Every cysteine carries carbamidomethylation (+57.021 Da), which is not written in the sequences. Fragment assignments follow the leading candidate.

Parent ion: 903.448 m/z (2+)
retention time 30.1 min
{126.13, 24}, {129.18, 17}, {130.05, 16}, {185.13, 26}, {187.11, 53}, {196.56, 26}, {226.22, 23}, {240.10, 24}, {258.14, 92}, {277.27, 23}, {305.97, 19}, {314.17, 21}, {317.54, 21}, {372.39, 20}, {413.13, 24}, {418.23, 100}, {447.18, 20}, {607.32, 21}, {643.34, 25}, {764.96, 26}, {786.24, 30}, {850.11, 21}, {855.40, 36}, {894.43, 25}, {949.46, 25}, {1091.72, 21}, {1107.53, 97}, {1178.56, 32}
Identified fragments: y4 = 418.23 | y9 = 949.46 | y11 +GT = 1107.53 | y12 +A = 1178.56 | b2 +SV = 187.11 | b3 +A = 258.14 | AL internal = 185.13 | ALE internal = 314.17
Candidate sequences:
  SVALEQAGTTNTNTPSSK (confidence 90%)
Calculated mass: 1804.8803 Da | Explained intensity: 49% | Cleavages seen: 6 of 17 | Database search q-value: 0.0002 | Neutral mass: 1804.881 Da

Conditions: The biological source of the sample is Sparus aurata. Recorded for this sample: material: liver; trial: hypoxia; time: 48 h. Peptides were generated by digestion with trypsin. The instrument used was Q Exactive.